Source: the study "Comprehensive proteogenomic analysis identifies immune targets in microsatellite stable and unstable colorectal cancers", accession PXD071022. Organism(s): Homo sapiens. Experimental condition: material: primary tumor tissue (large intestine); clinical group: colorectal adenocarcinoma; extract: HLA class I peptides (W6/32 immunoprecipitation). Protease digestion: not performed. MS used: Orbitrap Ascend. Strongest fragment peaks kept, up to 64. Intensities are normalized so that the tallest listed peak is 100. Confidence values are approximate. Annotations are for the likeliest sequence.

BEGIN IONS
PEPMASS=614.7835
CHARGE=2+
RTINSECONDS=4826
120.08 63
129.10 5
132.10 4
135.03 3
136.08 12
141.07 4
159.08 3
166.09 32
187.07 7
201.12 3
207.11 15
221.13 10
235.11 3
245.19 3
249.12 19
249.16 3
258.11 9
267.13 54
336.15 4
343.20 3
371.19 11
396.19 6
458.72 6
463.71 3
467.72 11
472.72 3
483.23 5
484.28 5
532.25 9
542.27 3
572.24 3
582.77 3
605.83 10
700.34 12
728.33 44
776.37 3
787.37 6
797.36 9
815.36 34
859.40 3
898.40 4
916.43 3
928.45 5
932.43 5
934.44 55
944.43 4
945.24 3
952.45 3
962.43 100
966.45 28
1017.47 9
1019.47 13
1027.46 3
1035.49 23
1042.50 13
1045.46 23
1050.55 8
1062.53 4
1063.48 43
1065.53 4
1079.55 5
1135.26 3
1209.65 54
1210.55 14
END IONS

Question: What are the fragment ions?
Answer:
166.09  y1
267.13  y2
928.45  y8
1042.50  y9
187.07  b2
572.24  b5
728.33  b7
815.36  b8
962.43  b9
1063.48  b10
532.25  b10++
249.12  y2-H2O
396.19  y3-H2O
483.23  y4-H2O
797.36  b8-H2O
944.43  b9-H2O
472.72  b9-H2O++
1045.46  b10-H2O
159.08  a2
700.34  a7
787.37  a8
934.44  a9
1035.49  a10
207.11  internal-SF-CO
235.11  internal-SF
336.15  internal-SFT
120.08  F immonium

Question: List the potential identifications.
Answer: {"GENDRGVSFTF": "very high, 99%"}